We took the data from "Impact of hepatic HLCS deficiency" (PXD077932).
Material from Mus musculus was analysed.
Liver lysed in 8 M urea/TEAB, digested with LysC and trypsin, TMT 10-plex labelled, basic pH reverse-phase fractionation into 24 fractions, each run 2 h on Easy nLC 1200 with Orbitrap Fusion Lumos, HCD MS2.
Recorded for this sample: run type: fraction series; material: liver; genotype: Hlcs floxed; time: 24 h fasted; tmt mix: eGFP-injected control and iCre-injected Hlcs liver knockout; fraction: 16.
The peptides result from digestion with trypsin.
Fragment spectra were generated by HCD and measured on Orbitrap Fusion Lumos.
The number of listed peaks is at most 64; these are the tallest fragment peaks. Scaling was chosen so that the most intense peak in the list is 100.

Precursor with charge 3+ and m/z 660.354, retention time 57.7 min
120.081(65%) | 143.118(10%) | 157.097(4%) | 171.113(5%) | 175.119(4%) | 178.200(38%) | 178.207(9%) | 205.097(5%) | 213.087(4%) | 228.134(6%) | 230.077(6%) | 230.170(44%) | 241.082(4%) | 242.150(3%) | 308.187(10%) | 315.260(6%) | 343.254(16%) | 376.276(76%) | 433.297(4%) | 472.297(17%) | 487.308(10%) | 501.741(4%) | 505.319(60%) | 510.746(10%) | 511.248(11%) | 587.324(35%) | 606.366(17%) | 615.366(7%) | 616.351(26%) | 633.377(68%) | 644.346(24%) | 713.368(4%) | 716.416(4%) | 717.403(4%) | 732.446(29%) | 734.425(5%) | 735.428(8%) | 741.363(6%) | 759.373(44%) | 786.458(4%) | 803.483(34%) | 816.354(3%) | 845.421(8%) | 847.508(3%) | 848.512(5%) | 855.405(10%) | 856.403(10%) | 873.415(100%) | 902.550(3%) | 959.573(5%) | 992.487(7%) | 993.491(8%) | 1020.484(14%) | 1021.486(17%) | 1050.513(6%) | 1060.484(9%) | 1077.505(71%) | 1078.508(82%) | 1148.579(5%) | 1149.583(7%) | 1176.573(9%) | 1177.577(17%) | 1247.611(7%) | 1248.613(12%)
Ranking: {"(+229.16)-IEDGN(+0.98)NFGVAVQEK(+229.16)": "98%"}
Formula: C81[13C]8H141N19[15N]2O29 | Monoisotopic mass: 1978.0413 Da | Share of listed intensity explained: 85% | Backbone bonds with an ion: 13 of 13 | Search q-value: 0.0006 | Taxon: Mus musculus | Residues the ladder does not order: none
Ion assignments:
120.081  immonium F
143.118  VA-CO internal
157.097  GV internal
171.113  VA internal
205.097  FG internal
228.134  VQ internal
230.077  N(+0.98)N internal
230.170  cleaved tag
308.187  y(3)-H2O^2
315.260  a(1)
343.254  b(1)
376.276  y(1)
472.297  b(2)
487.308  y(2)-H2O
505.319  y(2)
587.324  b(3)
615.366  y(3)-H2O
616.351  y(3)-NH3
633.377  y(3)
644.346  b(4)
732.446  y(4)
741.363  b(5)-H2O
759.373  b(5)
786.458  y(5)-NH3
803.483  y(5)
845.421  a(6)
855.405  b(6)-H2O
856.403  b(6)-H2O iso1
873.415  b(6)
902.550  y(6)
959.573  y(7)
992.487  a(7)
993.491  a(7) iso1
1020.484  b(7)
1021.486  b(7) iso1
1060.484  b(8)-NH3
1077.505  b(8)
1078.508  b(8) iso1
1148.579  a(9)
1149.583  a(9) iso1
1176.573  b(9)
1247.611  b(10)